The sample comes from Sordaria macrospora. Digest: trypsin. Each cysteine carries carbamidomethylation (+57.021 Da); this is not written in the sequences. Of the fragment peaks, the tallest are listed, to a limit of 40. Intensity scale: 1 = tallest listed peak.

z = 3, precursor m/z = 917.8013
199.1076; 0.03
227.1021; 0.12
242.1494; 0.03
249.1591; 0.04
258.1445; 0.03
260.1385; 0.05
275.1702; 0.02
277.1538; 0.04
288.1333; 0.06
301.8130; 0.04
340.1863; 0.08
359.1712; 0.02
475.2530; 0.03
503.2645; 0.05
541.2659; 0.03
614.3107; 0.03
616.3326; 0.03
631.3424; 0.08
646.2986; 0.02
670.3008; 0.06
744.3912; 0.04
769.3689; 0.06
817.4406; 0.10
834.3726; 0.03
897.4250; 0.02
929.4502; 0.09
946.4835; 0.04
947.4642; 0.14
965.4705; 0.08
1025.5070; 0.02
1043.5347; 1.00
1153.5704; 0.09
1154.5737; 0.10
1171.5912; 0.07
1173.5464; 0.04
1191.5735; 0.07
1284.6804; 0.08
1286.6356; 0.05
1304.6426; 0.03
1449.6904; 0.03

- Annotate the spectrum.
  y2 275.1702, y5 631.3424, y7 817.4406, y8 946.4835, y9 1043.5347, y10 1171.5912, y11 1284.6804, b2 288.1333, b3 359.1712, b9 965.4705, b11 1191.5735, b12 1304.6426, y2-NH3 258.1445, y5-NH3 614.3107, y8-NH3 929.4502, y10-H2O 1153.5704, y10-NH3 1154.5737, b6-H2O 646.2986, b8-H2O 834.3726, b9-H2O 947.4642, b11-H2O 1173.5464, b12-H2O 1286.6356, b13-H2O 1449.6904, a2 260.1385, internal PE-CO 199.1076, internal PE 227.1021, internal IQ 242.1494, internal LY-CO 249.1591, internal LY 277.1538, internal LPE 340.1863, internal PELYI 616.3326, internal PESVQE 670.3008, internal PELYIQ 744.3912

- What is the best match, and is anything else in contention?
  TWAGTFTSLPELYIQPESVQEVQK, probability 0.99

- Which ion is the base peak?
  It is y9 at m/z 1043.5347: the last 9 residues (PESVQEVQK), charge 1+.

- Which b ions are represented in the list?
  b2, b3, b9, b11 and b12.

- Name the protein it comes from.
  D-arabinono-1,4-lactone oxidase (SMACR_02909, A0A8S8ZZR2), residues 42 to 65.